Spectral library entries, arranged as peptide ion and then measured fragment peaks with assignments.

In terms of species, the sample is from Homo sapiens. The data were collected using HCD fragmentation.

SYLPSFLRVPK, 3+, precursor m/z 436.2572
223.1081, 999 a2
472.2903, 601 y8^2
846.5198, 558 y7
251.1031, 274 b2
759.4886, 236 y6
136.0759, 191 imm Y
943.5724, 128 y8
612.4200, 106 y5
244.1662, 98 y2
185.0925, 95 internal-PS
157.0975, 93 internal-PS-CO
178.0867, 92
120.0811, 81 imm F
528.8326, 78 y9^2
700.4142, 78 internal-PSFLRV
518.3102, 63
601.3456, 52 internal-PSFLR
423.7649, 51 y7^2
499.3347, 48 y4
718.4227, 48
183.1496, 43 internal-LP-CO
129.1026, 42 y1-H2O
815.4758, 37
828.5129, 34 y7-H2O
829.4995, 31 y7-NH3
249.1604, 30
856.5031, 29
672.4165, 29
314.1511, 28 internal-PSF-H2O
463.2847, 27 y8-H2O^2
211.1443, 27 internal-LP
175.1193, 25
631.3916, 25
167.0816, 25 internal-PS-H2O
160.0759, 25
226.1554, 24 y2-H2O
504.2940, 23 internal-SFLR
315.1963, 21 y8^3
603.3611, 21
332.1612, 19 internal-PSF
350.7110, 19
519.8281, 19 y9-H2O^2
240.0983, 19
408.2440, 18
147.1129, 18 y1
380.2483, 11 y6^2
207.1130, 11
516.3287, 10 internal-FLRV
Probability correct: 0.99

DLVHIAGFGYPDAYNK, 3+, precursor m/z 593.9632
136.0767, 999 imm Y
707.3378, 664 y6
355.0722, 483
910.4860, 421 b9
272.1737, 415
465.2488, 274 b4
120.0819, 254 imm F
610.2874, 217 y5
201.1249, 201 a2
578.3345, 186 b5
285.0114, 183
495.2586, 173 y4
284.1261, 166 internal-PDA
706.3922, 160 b7
129.1034, 140 y1-H2O
110.0725, 128 imm H
261.1576, 126 y2
354.1747, 124 y6^2
170.0937, 117
299.0641, 117
649.3721, 114 b6
213.0885, 108 internal-PD
540.2651, 93
941.3372, 89
218.0976, 89
147.1140, 86 y1
239.0961, 85
246.0930, 82
193.0988, 80
550.3353, 77 a5
175.1207, 75
419.1960, 71
357.0694, 70
853.4640, 69 b8
639.3356, 69
119.0505, 68
940.3268, 64
424.2209, 64 y3
831.4872, 62
447.1918, 57 internal-YPDA
809.2852, 53
808.2814, 52
229.1199, 51 b2
825.4622, 50 a8
185.0930, 50 internal-PD-CO
244.1303, 50 y2-NH3
1073.5446, 48 b10
603.3820, 48
1045.5558, 47 a10
226.1196, 46
437.2541, 46 a4
544.2080, 43
690.3167, 43 y6-NH3
562.2200, 42
130.0875, 39 y1-NH3
286.0103, 37
942.5164, 24
583.2983, 24
702.4454, 24
223.1573, 24
418.9966, 23
350.2215, 22 internal-LVH
1074.5348, 22
561.2353, 20 internal-PDAYN
Probability correct: 0.99

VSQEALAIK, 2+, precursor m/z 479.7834
859.4951, 999 y8
129.1032, 749 y1-H2O
147.1139, 728 y1
644.4009, 712 y6
159.1138, 535 a2
772.4601, 534 y7
200.1411, 516
130.0873, 421 y1-NH3
731.4365, 397
187.1090, 392 b2
331.2348, 387 y3
260.1985, 365 y2
755.4357, 344 y7-NH3
515.3619, 341 y5
136.0765, 282
216.0997, 265 internal-SQ
120.0817, 227
444.3174, 214 y4
171.1506, 175
496.2455, 169
201.1250, 164
385.2089, 163 internal-EALA
600.3058, 155
425.2068, 149
141.1036, 147
586.2878, 139
699.3790, 136 b7
842.4728, 131 y8-NH3
204.1359, 126
585.3259, 121
131.0827, 119
155.1189, 116
616.4065, 116
377.7296, 114 y7-H2O^2
472.2462, 113
157.1348, 108
175.1203, 73
256.1672, 62 internal-ALA
373.2836, 62
183.1133, 60
274.1884, 59
513.2698, 58
841.4896, 58 y8-H2O
110.0727, 57
229.1202, 56
314.1736, 55 internal-EAL
329.1462, 55 internal-QEA
427.7563, 55
226.1201, 53
299.0635, 52
626.3884, 52 y6-H2O
367.1991, 51
639.3392, 50
844.5082, 50
854.5060, 50
199.0733, 49
572.3108, 49
541.2610, 49
169.0982, 48 b2-H2O
147.1247, 48
680.3723, 48
317.2198, 48
249.1254, 47
529.2672, 46
Probability correct: 0.99

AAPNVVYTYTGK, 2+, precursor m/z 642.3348
212.1022, 999
732.3526, 637 y6
831.4203, 601 y7
311.1701, 546 internal-PNV
120.0806, 543
219.1485, 419
571.2956, 365 y10^2
930.4890, 344 y8
1044.5326, 308 y9
305.1807, 282 y3
251.1198, 234
569.2908, 222 y5
115.0865, 204 a2
365.2181, 196
136.0753, 195 imm Y
769.4250, 172
247.1428, 166
204.1335, 162 y2
129.1021, 160 y1-H2O
468.2431, 157 y4
1040.5775, 145
765.4426, 132
184.1074, 131
110.0712, 126
1036.5903, 114
277.1534, 113
167.0809, 112
410.2382, 101 internal-PNVV
1141.5862, 99 y10
1008.5073, 97
104.0530, 97
376.2217, 97
186.1230, 96 y2-H2O
173.0915, 96
266.1482, 95
701.4118, 90
868.4876, 89
513.3020, 89
330.1805, 85
147.1123, 82 y1
283.1754, 81
401.2174, 79
143.0810, 76 b2
564.3559, 75
484.7879, 74
348.1907, 73
419.2289, 72
515.2938, 72
137.1160, 70
813.4139, 69 y7-H2O
173.1276, 67
268.2096, 65
206.0994, 65
1025.5853, 63
201.1227, 57
272.1606, 57
1004.5096, 57
971.4891, 57
279.1159, 56
864.4940, 56
155.1267, 53
820.4222, 52
393.2117, 48
130.0648, 48
Probability correct: 0.99